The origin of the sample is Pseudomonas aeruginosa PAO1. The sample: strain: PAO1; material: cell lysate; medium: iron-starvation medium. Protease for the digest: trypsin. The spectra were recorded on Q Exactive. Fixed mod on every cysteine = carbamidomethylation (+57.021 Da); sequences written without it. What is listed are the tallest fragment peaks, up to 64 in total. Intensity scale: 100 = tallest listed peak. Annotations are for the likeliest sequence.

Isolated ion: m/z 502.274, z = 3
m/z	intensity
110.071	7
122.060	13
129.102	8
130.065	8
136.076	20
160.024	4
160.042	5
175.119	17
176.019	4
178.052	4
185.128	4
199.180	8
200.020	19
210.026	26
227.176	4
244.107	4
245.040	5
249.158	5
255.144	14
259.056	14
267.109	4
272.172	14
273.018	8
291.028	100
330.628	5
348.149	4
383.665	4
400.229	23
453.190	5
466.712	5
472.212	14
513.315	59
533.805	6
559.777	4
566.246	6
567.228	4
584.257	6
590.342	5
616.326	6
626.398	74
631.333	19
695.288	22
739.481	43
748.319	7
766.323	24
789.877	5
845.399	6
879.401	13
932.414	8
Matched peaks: 175.119 = y1+ +R; 272.172 = y2+ +P; 400.229 = y3+ +Q; 513.315 = y4+ +L; 626.398 = y5+ +L; 739.481 = y6+ +L; 267.109 = b2+ +EH; 453.190 = b3+ +W; 567.228 = b4+ +N; 695.288 = b5+ +Q; 348.149 = b5++; 766.323 = b6+ +A; 383.665 = b6++; 879.401 = b7+ +L; 255.144 = y2-NH3+; 748.319 = b6-H2O+; 185.128 = int. AL; 199.180 = int. LL-CO; 227.176 = int. LL; 566.246 = int. HWNQ; 110.071 = Imm-H
Match: EHWNQALLLQPR, very strong
Mods: none
Calculated monoisotopic mass: 1503.7946 Da
Cleavages seen: 10 of 11
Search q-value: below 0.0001
From protein: PvdL (pvdL, Q9I157)
Organism: Pseudomonas aeruginosa
Observed mass: 1503.800 Da
Residues whose order the peaks leave open: E1-H2